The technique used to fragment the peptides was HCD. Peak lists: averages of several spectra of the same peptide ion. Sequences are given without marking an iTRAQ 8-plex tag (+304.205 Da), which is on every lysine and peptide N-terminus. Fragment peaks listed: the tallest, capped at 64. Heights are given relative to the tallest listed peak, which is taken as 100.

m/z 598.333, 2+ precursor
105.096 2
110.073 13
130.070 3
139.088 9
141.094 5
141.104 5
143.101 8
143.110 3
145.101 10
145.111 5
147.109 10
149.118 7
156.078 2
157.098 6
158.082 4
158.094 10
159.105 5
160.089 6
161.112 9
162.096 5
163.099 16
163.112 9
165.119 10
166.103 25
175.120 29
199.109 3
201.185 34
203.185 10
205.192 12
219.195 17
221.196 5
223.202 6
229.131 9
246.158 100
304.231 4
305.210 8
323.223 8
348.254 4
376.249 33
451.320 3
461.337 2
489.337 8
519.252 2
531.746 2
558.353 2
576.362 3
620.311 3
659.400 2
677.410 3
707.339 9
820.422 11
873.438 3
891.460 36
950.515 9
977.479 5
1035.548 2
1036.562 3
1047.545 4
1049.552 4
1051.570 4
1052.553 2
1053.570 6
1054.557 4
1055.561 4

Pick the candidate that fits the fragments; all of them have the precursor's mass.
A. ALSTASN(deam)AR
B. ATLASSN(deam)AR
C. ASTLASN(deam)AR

It's A: ALSTASN(deam)AR. Matched b and y ions by option: 11 for A, 5 for B and 7 for C.

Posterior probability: 0.99
Labelled peaks:
y1-NH3 158.094
y1 175.120
y2-NH3 229.131
y2 246.158
tag ion 305.210
a1 348.254
b1 376.249
a2 461.337
b2 489.337
y5 519.252
b3-H2O 558.353
b3 576.362
y6 620.311
b4-H2O 659.400
b4 677.410
y7 707.339
y8 820.422
b7 950.515